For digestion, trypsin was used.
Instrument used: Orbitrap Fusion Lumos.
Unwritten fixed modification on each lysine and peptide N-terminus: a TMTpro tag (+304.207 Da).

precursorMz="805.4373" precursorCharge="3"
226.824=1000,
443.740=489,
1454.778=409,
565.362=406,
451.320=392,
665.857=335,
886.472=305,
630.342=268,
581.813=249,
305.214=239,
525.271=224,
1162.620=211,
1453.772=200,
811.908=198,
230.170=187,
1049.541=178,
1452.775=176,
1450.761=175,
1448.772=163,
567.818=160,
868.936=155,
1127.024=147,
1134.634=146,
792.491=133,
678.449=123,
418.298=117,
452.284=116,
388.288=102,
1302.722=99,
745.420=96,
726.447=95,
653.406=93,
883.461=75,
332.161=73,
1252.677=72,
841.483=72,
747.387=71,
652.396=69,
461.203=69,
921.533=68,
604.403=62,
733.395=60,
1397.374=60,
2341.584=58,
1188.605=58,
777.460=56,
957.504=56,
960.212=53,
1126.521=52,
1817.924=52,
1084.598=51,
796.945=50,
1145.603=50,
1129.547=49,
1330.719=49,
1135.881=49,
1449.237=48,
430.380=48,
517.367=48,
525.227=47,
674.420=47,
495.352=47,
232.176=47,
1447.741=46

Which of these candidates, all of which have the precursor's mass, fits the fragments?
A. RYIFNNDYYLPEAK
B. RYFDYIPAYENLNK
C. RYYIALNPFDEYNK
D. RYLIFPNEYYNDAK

Final answer: B, RYFDYIPAYENLNK. A count of matched b and y ions gives 1 for A, 19 for B, 2 for C and 1 for D.

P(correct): 99%
Assignments:
305.214,intact tag
332.161,internal PAY
443.740,b4^2+
451.320,y1
461.203,internal PAYE
525.271,b5^2+
565.362,y2
581.813,b6^2+
630.342,b7^2+
665.857,b8^2+
678.449,y3
747.387,b9^2+
792.491,y4
811.908,b10^2+
868.936,b11^2+
886.472,b4
921.533,y5
1049.541,b5
1084.598,y6
1145.603,b6-17
1162.620,b6
1252.677,y8
1302.722,a8
1330.719,b8